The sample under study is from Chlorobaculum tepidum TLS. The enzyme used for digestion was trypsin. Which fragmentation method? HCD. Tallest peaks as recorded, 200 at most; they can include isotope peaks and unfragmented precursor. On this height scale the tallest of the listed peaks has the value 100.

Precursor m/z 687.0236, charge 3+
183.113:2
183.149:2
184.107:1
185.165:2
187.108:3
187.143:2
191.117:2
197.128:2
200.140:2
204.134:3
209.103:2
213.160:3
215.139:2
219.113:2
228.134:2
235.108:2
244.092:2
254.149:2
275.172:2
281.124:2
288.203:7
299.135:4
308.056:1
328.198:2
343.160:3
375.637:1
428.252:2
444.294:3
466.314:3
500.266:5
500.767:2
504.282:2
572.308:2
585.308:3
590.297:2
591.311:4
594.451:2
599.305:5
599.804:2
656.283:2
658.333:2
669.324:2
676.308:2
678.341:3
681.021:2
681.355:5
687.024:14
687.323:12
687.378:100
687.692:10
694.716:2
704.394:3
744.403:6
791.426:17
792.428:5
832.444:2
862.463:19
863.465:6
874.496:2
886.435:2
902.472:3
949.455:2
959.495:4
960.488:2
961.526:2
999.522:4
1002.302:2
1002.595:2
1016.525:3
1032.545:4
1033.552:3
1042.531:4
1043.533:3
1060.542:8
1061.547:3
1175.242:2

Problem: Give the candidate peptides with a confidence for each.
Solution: RVPLYDSAGTHASLSSELR
Posterior probability: 99%

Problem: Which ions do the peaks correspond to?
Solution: 288.20 y_2, 504.28 y_4, 591.31 y_5, 704.39 y_6, 791.43 y_7, 862.46 y_8, 999.52 y_9, 500.27 y_9++, 658.33 y_13++, 466.31 b_4, 744.40 b_6, 902.47 b_8, 959.50 b_9, 1060.54 b_10, 599.31 b_11++, 678.34 b_13++, 886.44 b_17++, 1042.53 b_10-H2O, 590.30 b_11-H2O++, 1032.55 a_10, 681.02 prec-H2O+++, 681.36 prec-NH3+++, 687.02 prec+++, 197.13 int(VP), 209.10 int(HA), 500.77 y_9++ isotope, 599.80 b_11++ isotope, 792.43 y_7 isotope, 863.47 y_8 isotope, 1033.55 a_10 isotope, 1043.53 b_10-H2O isotope, 1061.55 b_10 isotope

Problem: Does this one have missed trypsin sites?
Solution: Missed cleavage count: 1; located after R1.

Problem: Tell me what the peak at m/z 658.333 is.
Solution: The ion at m/z 658.333 is y_13++, corresponding to the last 13 residues (SAGTHASLSSELR), charge 2+.